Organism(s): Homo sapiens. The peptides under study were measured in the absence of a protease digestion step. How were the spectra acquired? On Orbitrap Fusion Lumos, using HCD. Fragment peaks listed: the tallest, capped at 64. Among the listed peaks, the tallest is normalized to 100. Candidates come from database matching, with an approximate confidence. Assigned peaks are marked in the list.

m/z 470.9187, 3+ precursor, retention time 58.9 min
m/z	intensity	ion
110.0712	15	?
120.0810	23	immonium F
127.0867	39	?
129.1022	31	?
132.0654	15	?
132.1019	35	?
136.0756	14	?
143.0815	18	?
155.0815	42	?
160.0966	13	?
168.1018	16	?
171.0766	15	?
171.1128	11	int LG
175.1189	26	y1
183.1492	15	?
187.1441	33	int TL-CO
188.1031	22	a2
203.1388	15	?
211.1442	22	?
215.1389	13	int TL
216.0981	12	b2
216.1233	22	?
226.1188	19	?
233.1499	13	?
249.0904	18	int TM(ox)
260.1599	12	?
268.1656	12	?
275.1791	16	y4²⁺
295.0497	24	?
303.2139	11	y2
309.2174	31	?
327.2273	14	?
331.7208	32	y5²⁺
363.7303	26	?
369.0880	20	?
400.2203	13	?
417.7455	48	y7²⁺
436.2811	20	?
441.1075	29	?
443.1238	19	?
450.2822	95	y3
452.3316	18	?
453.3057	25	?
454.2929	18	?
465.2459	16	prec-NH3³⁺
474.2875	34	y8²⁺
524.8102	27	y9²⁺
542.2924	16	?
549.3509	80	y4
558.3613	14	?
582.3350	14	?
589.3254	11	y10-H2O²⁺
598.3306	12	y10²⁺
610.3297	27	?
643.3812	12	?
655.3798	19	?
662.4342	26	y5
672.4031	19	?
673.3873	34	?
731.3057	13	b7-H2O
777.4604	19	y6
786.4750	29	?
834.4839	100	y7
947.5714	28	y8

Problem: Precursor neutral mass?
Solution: 1409.734 Da; that is (m/z − 1.00728) times 3.

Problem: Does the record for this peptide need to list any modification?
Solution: Yes, report oxidation on M3.

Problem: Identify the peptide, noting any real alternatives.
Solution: NTM(ox)TLGDIVFKR (prob. 0.99)

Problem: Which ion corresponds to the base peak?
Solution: Ion y7 is the peak at m/z 834.4839: the last 7 residues (GDIVFKR), charge 1+.

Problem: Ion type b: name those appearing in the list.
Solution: b2.